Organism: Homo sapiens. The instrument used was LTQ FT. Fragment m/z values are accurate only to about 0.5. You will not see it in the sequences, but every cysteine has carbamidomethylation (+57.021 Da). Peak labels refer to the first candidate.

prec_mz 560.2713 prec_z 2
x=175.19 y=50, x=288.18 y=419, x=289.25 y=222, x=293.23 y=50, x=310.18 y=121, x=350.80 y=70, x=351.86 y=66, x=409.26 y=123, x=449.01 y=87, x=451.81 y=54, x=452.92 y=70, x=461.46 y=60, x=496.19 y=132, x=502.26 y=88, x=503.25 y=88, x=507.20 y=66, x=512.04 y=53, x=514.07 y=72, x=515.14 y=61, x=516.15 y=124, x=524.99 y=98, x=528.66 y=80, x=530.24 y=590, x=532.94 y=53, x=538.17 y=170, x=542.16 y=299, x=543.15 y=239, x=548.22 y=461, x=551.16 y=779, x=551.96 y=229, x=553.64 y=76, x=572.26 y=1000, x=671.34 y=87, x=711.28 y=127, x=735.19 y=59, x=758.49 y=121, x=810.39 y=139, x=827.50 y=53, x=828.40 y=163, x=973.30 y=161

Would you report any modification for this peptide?
Yes, this peptide carries dehydration on the N-terminus.

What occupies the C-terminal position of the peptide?
Lysine (K).

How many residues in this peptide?
Residue count: 9.

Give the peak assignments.
y2 +YK at 310.18, y3 +V at 409.26, y4 +Y at 572.26, y5 +V at 671.34, y6 +S at 758.49, y7^2 +Y at 461.46, b4 at 449.01, b5 +V at 548.22, b6 +Y at 711.28, b7 +V at 810.39, b8 +Y at 973.30, y2-NH3 at 293.23, b5-H2O at 530.24, prec-H2O^2 at 551.16

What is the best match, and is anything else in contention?
(-h2o)-ESYSVYVYK
Confidence in the match: 99%

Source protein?
Histone H2B type 1-D (H2BC5, P58876), residues 36 to 44 (shared; other genes: 8).